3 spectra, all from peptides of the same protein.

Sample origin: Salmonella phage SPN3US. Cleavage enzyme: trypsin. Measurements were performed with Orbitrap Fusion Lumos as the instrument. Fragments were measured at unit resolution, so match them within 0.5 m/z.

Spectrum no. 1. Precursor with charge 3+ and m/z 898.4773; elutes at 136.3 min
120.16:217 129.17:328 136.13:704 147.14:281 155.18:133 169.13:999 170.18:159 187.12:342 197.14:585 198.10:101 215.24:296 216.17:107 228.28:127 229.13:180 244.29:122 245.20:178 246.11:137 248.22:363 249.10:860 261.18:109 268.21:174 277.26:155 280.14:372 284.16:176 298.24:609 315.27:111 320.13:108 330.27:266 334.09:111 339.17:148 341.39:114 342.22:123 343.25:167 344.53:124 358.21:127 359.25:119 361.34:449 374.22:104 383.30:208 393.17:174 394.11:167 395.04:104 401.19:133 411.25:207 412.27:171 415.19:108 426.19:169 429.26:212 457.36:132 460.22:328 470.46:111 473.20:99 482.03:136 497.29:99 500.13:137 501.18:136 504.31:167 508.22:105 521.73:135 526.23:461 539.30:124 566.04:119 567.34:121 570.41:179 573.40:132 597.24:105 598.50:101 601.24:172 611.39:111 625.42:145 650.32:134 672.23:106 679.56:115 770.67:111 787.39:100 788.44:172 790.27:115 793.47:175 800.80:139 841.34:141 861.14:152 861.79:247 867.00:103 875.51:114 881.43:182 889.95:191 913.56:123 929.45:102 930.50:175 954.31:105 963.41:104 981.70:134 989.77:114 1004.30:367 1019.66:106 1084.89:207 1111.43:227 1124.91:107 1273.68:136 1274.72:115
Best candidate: LYPVTIDVAFTTVDNNHGYIVLTK
Probability: 0.99
Peak assignments:
imm. F	120.16
y1-H2O	129.17
imm. Y	136.13
y1	147.14
y2	248.22
a2	249.10
b2	277.26
y3-H2O	343.25
y3	361.34
b3	374.22
y4	460.22
b4	473.20
y5	573.40
y7	793.47
y15^2+	861.79
y8-NH3	913.56
y8	930.50
y18^2+	1004.30
y20^2+	1111.43
y11	1273.68
y11 13C	1274.72

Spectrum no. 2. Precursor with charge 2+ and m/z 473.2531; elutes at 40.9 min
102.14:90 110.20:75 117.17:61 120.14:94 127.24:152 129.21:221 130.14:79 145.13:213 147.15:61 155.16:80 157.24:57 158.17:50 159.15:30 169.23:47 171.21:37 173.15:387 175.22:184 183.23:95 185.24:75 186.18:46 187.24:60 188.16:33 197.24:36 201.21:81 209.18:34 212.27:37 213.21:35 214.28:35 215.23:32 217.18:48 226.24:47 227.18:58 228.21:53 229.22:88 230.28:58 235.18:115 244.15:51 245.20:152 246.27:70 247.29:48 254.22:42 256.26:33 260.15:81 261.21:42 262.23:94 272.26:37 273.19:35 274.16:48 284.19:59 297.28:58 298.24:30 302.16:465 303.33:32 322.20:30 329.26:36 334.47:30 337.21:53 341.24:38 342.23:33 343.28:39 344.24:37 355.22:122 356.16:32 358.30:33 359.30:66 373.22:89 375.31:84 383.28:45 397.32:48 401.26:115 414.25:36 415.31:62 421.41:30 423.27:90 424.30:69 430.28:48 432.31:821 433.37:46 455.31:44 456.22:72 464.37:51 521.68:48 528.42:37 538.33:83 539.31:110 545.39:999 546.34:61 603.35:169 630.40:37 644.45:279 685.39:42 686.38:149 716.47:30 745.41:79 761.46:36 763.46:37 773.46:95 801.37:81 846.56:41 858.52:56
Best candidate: GDEVIGLSR
Probability: 0.99
Peak assignments:
a2	145.13
b2-H2O	155.16
b2	173.15
y1	175.22
y2-NH3	245.20
y2	262.23
a3	274.16
b3-H2O	284.19
b3	302.16
y3-NH3	358.30
a4	373.22
y3	375.31
b4-H2O	383.28
b4	401.26
y4-NH3	415.31
y4	432.31
y4 13C	433.37
y5-NH3	528.42
y5	545.39
y5 13C	546.34
y6	644.45
y7	773.46

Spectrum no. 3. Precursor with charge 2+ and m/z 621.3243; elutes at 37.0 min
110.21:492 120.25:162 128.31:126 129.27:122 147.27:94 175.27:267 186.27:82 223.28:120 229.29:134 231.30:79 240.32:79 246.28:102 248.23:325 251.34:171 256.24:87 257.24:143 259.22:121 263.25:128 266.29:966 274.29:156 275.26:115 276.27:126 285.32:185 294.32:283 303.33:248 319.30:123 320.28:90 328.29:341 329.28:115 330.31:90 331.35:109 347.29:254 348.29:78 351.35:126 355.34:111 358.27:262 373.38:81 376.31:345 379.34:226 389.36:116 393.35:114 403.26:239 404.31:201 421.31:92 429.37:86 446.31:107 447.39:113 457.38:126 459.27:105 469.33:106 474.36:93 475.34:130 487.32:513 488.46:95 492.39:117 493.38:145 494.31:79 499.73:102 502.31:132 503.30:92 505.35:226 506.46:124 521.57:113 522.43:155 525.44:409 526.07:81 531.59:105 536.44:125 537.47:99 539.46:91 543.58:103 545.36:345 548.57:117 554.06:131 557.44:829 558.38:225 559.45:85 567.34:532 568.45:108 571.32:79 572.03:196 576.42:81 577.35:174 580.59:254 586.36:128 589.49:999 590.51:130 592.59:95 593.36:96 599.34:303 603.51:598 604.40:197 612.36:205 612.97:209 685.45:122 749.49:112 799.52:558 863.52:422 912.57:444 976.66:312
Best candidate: GAHLNNM[+15.9949]VLTR
Probability: 0.99
Peak assignments:
imm. H	110.21
y1	175.27
b3-H2O	248.23
b3	266.29
y2	276.27
a4	351.35
b4	379.34
y3	389.36
b5-H2O	475.34
b5	493.38
y9^2+	557.44
b6-H2O	589.49
b6-H2O 13C	590.51
precursor-H2O^2+	612.36
y6	749.49
y7	863.52
y8	976.66

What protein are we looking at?
Uncharacterized protein (SPN3US_0103, G5DEJ6).

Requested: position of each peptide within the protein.
GAHLNNMVLTR (80-90), GDEVIGLSR (91-99), LYPVTIDVAFTTVDNNHGYIVLTK (147-170).

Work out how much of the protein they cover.
Covered: 44 of 218 residues = 20%.